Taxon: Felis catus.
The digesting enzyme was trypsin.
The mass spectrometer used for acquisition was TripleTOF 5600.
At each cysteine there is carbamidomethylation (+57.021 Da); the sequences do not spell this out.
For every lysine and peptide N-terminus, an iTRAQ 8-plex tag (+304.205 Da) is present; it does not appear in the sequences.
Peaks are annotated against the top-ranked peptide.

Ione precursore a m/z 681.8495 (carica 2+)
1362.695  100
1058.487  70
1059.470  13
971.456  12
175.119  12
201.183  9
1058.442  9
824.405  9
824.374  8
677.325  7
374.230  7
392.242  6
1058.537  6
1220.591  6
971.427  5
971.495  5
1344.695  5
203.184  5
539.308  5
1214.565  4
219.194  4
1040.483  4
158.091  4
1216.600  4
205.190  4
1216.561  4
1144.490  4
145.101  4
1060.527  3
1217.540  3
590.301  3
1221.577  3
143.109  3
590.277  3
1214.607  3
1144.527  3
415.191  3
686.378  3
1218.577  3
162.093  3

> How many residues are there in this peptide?
9 residues long.

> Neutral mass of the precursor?
That works out to 1361.684 Da: (m/z − 1.00728) × 2.

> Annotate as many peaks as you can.
175.119 [y1 +R], 590.301 [y5], 677.325 [y6 +S], 824.405 [y7 +F], 971.456 [y8 +F], 392.242 [b1 +S], 539.308 [b2 +F], 686.378 [b3 +F], 158.091 [y1-NH3], 415.191 [y3-NH3], 1362.695 [precursor]

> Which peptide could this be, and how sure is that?
SFFSGTQER (confidence 0.99)